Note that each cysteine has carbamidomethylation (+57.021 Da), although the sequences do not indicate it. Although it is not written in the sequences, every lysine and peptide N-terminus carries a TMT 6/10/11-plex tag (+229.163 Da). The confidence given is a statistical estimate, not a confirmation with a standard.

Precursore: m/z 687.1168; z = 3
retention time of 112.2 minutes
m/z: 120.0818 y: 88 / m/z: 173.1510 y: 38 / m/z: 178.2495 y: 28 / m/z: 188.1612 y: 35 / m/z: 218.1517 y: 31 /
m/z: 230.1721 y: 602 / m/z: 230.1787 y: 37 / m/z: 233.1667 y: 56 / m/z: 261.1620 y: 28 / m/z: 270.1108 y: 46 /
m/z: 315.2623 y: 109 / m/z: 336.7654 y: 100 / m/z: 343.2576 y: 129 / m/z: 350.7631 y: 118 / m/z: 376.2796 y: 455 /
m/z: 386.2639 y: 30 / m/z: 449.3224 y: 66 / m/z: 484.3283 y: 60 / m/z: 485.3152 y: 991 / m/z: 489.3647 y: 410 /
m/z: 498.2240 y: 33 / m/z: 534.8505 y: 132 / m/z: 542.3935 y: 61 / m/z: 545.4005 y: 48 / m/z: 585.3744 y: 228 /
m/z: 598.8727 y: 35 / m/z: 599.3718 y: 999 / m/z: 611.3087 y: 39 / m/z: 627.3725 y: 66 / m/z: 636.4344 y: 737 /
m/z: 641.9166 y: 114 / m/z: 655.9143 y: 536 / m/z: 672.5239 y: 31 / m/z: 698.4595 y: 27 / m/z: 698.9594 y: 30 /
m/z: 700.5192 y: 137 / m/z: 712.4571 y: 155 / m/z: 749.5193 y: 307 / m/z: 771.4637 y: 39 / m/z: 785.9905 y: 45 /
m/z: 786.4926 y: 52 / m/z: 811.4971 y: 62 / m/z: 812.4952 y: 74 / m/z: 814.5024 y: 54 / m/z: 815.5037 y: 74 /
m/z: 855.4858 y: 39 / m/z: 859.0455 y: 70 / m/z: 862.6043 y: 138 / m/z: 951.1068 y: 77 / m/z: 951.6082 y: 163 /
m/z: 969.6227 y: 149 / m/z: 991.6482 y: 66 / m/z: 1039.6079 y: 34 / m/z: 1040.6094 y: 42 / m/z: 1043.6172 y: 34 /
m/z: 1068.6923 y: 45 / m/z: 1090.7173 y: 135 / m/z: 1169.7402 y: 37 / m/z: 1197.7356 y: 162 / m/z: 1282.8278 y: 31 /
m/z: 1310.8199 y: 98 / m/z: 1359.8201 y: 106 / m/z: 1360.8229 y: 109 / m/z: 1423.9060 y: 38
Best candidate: IKPGDVELIFLK
Match confidence: secure
Theoretical neutral mass: 2058.3061 Da
Matched intensity: 84%
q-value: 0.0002
Organism: Desulfitobacterium hafniense
Precursor neutral mass: 2058.329 Da
Order not fixed by the main ion series: P3-D5
Peaks accounted for: 376.2796 -> y1 | 489.3647 -> y2 | 636.4344 -> y3 | 749.5193 -> y4 | 862.6043 -> y5 | 991.6482 -> y6 | 1090.7173 -> y7 | 1359.8201 -> y10 | 859.0455 -> y11^2+ | 343.2576 -> b1 | 700.5192 -> b2 | 350.7631 -> b2^2+ | 969.6227 -> b5 | 485.3152 -> b5^2+ | 1068.6923 -> b6 | 534.8505 -> b6^2+ | 1197.7356 -> b7 | 599.3718 -> b7^2+ | 1310.8199 -> b8 | 655.9143 -> b8^2+ | 1423.9060 -> b9 | 712.4571 -> b9^2+ | 785.9905 -> b10^2+ | 951.6082 -> b5-18 | 315.2623 -> a1 | 672.5239 -> a2 | 1169.7402 -> a7 | 1282.8278 -> a8 | 233.1667 -> int(IF-28) | 261.1620 -> int(IF) | 270.1108 -> int(PGD) | 498.2240 -> int(PGDVE) | 611.3087 -> int(PGDVEL) | 627.3725 -> int(KPGD) | 120.0818 -> Imm-F | 230.1721 -> tag ion | 786.4926 -> b10^2+ 13C | 1360.8229 -> y10 13C

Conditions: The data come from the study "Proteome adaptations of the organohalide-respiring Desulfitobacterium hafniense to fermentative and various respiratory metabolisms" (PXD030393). The sample material stems from Desulfitobacterium hafniense DCB-2. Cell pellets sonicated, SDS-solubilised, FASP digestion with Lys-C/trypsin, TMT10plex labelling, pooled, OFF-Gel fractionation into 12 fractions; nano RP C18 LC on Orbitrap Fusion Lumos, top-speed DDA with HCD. The sample: strain: DCB-2; material: cells; extract: OFF-Gel peptide fraction; fraction: 07. The digestion used trypsin. These are HCD spectra acquired on Orbitrap Fusion Lumos.